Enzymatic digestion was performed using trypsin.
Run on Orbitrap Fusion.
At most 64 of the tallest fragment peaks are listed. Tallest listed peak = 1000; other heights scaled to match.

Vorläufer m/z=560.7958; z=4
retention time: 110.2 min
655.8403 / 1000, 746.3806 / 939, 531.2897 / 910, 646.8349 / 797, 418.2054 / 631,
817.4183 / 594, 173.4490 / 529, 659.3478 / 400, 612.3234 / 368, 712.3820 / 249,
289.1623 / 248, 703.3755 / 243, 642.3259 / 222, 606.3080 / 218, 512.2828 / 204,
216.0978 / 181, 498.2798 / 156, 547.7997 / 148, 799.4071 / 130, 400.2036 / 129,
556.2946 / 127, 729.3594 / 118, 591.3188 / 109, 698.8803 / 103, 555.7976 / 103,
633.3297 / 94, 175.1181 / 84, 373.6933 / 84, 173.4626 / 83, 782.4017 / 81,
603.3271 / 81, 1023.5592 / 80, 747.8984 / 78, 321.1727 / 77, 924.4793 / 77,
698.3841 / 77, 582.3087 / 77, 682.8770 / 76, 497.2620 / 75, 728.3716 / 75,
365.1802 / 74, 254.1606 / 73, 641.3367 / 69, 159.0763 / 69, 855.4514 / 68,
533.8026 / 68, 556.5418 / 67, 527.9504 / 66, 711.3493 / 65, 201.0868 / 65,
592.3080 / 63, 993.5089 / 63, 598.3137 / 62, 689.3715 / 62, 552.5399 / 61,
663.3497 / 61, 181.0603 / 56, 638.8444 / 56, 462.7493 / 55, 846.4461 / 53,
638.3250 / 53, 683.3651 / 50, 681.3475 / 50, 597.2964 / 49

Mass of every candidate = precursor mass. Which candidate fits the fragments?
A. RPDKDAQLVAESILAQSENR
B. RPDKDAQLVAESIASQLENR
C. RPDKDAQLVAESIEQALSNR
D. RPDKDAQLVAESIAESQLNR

Option B: RPDKDAQLVAESIASQLENR.

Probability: 0.99
Matched peaks: internal AS at 159.0763; y1 at 175.1181; internal AE at 201.0868; internal SQ at 216.0978; b2 at 254.1606; y2 at 289.1623; y5-H2O^2 at 321.1727; y6-NH3^2 at 365.1802; y6^2 at 373.6933; y7-H2O^2 at 400.2036; y3 at 418.2054; b8^2 at 462.7493; b9^2 at 512.2828; b15^3 at 527.9504; y4 at 531.2897; b10^2 at 547.7997; prec-H2O^4 at 556.2946; prec-NH3^4 at 556.5418; b11^2 at 612.3234; y5-H2O at 641.3367; y5-NH3 at 642.3259; b12-H2O^2 at 646.8349; b12^2 at 655.8403; y5 at 659.3478; b13-H2O^2 at 703.3755; b13^2 at 712.3820; y6-H2O at 728.3716; y6-NH3 at 729.3594; y6 at 746.3806; b14^2 at 747.8984; y7-H2O at 799.4071; y7 at 817.4183; b16-H2O^2 at 846.4461; b16^2 at 855.4514; b9 at 1023.5592